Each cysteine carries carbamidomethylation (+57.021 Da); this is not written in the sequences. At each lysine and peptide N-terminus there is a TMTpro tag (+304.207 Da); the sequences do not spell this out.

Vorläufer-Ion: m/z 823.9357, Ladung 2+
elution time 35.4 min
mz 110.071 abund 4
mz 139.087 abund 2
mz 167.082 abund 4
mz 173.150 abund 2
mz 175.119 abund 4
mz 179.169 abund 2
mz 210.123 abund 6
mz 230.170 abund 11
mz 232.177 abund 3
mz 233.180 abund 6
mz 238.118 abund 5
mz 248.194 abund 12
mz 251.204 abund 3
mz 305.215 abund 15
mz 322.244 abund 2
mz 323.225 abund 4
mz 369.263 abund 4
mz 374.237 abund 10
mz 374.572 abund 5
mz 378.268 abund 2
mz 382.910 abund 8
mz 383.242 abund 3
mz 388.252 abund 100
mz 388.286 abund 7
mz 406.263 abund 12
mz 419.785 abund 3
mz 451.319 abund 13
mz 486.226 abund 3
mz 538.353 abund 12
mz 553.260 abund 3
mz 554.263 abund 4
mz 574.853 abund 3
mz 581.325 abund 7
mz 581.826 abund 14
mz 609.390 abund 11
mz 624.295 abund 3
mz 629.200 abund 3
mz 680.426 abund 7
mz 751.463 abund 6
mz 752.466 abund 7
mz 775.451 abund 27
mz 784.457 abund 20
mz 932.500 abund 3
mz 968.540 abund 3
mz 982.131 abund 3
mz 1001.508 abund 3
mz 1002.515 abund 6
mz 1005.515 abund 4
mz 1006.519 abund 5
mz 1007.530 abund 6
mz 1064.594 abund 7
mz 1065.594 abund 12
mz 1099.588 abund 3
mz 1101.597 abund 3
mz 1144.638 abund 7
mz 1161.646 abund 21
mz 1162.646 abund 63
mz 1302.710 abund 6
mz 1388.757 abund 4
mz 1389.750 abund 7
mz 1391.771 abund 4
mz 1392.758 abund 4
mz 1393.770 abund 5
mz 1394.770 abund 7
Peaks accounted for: y1 (451.32); y2 (538.35); y3 (609.39); y4 (680.43); y5 (751.46); y8 (1064.59); y9 (1161.65); y9++ (581.33); b1 (486.23); cleaved tag (305.22)
Candidates:
#1 T[+79.9663]PPSEAAASK [99%]
Modifications: phosphorylation on T1; Elemental formula: C56[13C]14H118N13[15N]4O25P; Precursor mass error: -0.3 ppm; Bond coverage: 7 of 9; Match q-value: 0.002; Source protein: Kinectin (KTN1, Q86UP2); Species: Homo sapiens; Order not shown by the fragments: P3-E5

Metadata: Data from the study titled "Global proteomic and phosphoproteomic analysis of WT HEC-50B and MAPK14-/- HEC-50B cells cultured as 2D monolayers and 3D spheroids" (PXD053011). The sample is from Homo sapiens. Sample conditions: strain: HEC-50B; material: cells; time: 12 days culture; extract: phosphopeptides (Fe-NTA enrichment); mixed conditions: wild type and MAPK14 knockout, 2D monolayer and 3D spheroid; fraction: 3. Cleaved with trypsin. Fragment spectra were generated by HCD and measured on Orbitrap Exploris 480.